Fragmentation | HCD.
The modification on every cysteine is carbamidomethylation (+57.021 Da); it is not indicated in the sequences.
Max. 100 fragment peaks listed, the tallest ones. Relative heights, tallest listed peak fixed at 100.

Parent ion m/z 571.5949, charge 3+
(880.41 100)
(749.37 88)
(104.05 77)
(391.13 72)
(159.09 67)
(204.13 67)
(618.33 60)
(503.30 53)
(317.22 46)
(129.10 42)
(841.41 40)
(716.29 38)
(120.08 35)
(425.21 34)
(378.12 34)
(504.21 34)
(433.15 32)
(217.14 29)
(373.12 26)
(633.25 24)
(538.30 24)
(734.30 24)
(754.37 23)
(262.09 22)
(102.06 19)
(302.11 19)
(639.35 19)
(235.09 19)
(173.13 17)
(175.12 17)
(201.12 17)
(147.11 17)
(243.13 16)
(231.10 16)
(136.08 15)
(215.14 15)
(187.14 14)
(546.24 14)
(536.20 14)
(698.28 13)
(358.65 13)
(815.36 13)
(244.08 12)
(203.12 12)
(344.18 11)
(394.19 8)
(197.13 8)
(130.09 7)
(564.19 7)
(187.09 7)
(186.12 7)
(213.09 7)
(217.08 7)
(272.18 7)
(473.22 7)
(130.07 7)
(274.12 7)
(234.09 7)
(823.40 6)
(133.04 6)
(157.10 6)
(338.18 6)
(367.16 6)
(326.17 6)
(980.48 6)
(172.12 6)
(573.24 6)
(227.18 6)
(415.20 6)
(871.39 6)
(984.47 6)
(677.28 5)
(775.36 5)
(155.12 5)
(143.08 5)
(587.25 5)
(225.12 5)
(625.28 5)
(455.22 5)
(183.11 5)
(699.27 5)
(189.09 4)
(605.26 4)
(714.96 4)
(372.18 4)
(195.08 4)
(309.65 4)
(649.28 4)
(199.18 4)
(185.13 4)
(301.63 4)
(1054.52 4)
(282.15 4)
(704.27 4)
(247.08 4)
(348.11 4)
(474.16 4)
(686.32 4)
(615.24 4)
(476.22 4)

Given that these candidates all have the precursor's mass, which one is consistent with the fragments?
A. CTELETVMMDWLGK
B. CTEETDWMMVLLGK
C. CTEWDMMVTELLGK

Option: A; peptide: CTELETVMMDWLGK. The number of matched b and y ions is 12 for A, 5 for B and 5 for C.

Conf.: firm
Peak labels:
y1: 147.11
y2: 204.13
y3: 317.22
y4: 503.30
y5: 618.33
y6: 749.37
y7: 880.41
b2: 262.09
b3: 391.13
b4: 504.21
b5: 633.25
b6: 734.30
y1-H2O: 129.10
y1-NH3: 130.09
y2-H2O: 186.12
b2-H2O: 244.08
b3-H2O: 373.12
b5-H2O: 615.24
b6-H2O: 716.29
b7-H2O: 815.36
a1: 133.04
a2: 234.09
a4: 476.22
a5: 605.26
TV-CO internal: 173.13
TV-H2O internal: 183.11
TV internal: 201.12
TE-H2O internal: 213.09
EL-CO internal: 215.14
EL-H2O internal: 225.12
TE internal: 231.10
EL internal: 243.13
MD internal: 247.08
DW-CO internal: 274.12
DW internal: 302.11
TEL-H2O internal: 326.17
TEL internal: 344.18
ELE internal: 372.18
MMD internal: 378.12
DWL internal: 415.20
MDW internal: 433.15
TELE internal: 473.22
MDWL internal: 546.24
MMDW internal: 564.19
imm E: 102.06
imm M: 104.05
imm W: 159.09
Apparently also in the isolation window: MISEVTGGVSDTISYR/3 at m/z 572.28, with y1 175.12, y2 338.18, y3 425.21, y4 538.30, y5 639.35, y6 754.37, b8 775.36, y7 841.41, y10 1054.52